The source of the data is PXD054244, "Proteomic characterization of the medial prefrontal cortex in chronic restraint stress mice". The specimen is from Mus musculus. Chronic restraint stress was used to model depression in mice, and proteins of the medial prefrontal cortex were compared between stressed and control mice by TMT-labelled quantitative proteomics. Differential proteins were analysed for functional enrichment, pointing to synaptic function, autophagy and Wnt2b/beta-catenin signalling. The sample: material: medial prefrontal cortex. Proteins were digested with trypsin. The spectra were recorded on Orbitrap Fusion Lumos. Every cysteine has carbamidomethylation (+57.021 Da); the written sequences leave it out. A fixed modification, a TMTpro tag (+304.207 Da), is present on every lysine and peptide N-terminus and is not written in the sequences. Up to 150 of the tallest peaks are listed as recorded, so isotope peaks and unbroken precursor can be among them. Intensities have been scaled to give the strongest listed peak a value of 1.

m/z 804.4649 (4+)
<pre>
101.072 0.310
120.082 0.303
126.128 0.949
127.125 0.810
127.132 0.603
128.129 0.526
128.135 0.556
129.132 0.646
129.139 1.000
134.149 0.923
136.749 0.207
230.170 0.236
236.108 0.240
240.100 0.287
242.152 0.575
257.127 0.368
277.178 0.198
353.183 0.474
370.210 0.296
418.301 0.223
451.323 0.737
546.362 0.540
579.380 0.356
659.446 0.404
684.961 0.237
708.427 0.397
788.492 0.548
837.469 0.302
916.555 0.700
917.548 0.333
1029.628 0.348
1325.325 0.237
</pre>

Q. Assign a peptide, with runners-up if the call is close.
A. LQLEQIQQLQQQLQLQLEEQK (prob. 99%)

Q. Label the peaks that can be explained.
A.
101.072  immonium Q
126.128  reporter
127.125  reporter
127.132  reporter
128.129  reporter
128.135  reporter
129.132  reporter
129.139  reporter
134.149  reporter
242.152  internal QL
257.127  internal QQ
370.210  internal QIQ
418.301  b1
451.323  y1
546.362  b2
579.380  y2
659.446  b3
708.427  y3
788.492  b4
837.469  y4
916.555  b5
1029.628  b6

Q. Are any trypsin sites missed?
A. None present.

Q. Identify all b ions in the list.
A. b1, b2, b3, b4, b5 and b6.

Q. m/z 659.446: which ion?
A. Assignment for m/z 659.446: b3, i.e. the first 3 residues (LQL), charge 1+.